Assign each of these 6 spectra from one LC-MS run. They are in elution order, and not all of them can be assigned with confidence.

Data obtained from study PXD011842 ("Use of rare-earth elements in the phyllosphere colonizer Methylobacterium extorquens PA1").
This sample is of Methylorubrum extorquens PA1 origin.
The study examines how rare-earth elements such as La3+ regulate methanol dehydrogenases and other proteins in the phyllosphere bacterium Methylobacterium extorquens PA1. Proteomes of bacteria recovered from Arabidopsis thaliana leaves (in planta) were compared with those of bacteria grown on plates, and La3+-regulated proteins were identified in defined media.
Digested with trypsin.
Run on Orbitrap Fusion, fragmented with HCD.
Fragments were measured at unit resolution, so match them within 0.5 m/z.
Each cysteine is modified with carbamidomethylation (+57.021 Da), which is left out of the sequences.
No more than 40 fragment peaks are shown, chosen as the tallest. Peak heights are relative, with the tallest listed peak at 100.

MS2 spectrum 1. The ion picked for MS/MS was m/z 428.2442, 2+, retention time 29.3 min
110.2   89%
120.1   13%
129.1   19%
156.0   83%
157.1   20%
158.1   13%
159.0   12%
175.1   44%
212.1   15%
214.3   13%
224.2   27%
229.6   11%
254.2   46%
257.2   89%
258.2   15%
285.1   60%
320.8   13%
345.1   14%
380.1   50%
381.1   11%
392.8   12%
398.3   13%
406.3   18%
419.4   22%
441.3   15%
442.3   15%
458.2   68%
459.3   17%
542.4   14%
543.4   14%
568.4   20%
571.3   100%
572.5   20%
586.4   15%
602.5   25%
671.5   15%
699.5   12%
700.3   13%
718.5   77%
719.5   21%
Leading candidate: HFLPSVR (prob. 80%)
What each peak is:
110.2   89% = ?
120.1   13% = imm F
129.1   19% = ?
156.0   83% = ?
157.1   20% = ?
158.1   13% = ?
159.0   12% = ?
175.1   44% = y1
212.1   15% = ?
214.3   13% = ?
224.2   27% = ?
229.6   11% = y4(2+)
254.2   46% = ?
257.2   89% = a2
258.2   15% = ?
285.1   60% = b2
320.8   13% = ?
345.1   14% = ?
380.1   50% = b3-H2O
381.1   11% = b3-H2O+i
392.8   12% = ?
398.3   13% = b3
406.3   18% = ?
419.4   22% = precursor-H2O(2+)
441.3   15% = y4-NH3
442.3   15% = ?
458.2   68% = y4
459.3   17% = y4+i
542.4   14% = ?
543.4   14% = ?
568.4   20% = ?
571.3   100% = y5
572.5   20% = y5+i
586.4   15% = ?
602.5   25% = ?
671.5   15% = ?
699.5   12% = ?
700.3   13% = ?
718.5   77% = y6
719.5   21% = y6+i

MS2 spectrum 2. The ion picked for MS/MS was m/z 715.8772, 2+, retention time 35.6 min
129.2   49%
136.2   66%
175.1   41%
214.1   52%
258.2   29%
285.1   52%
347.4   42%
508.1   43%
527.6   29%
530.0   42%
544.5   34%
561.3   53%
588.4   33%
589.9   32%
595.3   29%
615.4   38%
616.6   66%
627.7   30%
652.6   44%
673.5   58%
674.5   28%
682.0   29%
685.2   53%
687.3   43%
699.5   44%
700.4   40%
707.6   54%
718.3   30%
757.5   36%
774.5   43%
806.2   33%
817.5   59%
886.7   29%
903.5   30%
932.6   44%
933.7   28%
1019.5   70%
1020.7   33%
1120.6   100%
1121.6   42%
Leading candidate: no confident match

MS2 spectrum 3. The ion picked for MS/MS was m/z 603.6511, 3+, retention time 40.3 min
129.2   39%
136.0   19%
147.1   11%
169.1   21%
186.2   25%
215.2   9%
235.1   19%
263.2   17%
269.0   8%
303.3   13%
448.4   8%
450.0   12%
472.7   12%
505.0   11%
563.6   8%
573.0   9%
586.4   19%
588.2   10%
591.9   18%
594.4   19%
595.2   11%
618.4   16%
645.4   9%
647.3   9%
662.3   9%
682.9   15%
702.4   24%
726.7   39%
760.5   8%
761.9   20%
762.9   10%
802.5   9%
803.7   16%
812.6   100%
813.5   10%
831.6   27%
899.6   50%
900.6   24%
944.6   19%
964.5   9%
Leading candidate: unidentified

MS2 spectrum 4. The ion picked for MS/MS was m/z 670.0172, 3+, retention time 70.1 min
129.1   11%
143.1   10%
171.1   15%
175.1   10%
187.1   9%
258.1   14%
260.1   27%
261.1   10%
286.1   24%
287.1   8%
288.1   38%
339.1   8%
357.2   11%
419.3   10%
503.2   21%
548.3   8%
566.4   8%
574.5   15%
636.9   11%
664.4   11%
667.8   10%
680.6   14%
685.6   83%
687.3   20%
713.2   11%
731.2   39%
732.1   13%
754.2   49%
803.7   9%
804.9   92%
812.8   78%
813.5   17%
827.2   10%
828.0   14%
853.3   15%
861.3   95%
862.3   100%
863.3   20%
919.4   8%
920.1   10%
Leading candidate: no confident match

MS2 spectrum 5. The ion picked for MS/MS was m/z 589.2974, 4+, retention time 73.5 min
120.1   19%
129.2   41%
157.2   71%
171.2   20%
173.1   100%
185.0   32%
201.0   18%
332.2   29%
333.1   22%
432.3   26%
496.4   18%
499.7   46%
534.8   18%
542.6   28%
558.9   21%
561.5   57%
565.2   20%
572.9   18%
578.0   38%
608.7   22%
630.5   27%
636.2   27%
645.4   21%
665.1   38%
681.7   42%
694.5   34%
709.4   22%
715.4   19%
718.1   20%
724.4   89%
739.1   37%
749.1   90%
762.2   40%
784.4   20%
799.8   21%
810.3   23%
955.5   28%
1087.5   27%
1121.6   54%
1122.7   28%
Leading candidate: ALQARPDFWDAKFNFDVASR (prob. 90%)
Mods: none | Chemical formula: C108H156N30O30 | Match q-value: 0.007
What each peak is:
120.1   19% = imm F
129.2   41% = ?
157.2   71% = a2 or y1-H2O
171.2   20% = ?
173.1   100% = ?
185.0   32% = b2
201.0   18% = ?
332.2   29% = ?
333.1   22% = ?
432.3   26% = y4
496.4   18% = ?
499.7   46% = ?
534.8   18% = ?
542.6   28% = y9(2+)
558.9   21% = ?
561.5   57% = ?
565.2   20% = ?
572.9   18% = ?
578.0   38% = y10(2+)
608.7   22% = ?
630.5   27% = ?
636.2   27% = ?
645.4   21% = ?
665.1   38% = ?
681.7   42% = y17(3+)
694.5   34% = y6
709.4   22% = ?
715.4   19% = ?
718.1   20% = ?
724.4   89% = y18(3+)
739.1   37% = ?
749.1   90% = ?
762.2   40% = ?
784.4   20% = ?
799.8   21% = ?
810.3   23% = ?
955.5   28% = y8
1087.5   27% = ?
1121.6   54% = ?
1122.7   28% = ?

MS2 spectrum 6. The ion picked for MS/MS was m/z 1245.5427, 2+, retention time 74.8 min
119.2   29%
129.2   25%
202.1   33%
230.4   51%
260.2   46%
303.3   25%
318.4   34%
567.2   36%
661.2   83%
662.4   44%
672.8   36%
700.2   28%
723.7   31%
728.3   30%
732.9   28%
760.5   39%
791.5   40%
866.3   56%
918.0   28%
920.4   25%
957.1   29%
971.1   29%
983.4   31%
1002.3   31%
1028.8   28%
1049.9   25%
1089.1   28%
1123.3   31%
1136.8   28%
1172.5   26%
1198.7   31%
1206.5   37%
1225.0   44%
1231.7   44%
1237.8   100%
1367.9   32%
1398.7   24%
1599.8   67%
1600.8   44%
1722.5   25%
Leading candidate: no reliable match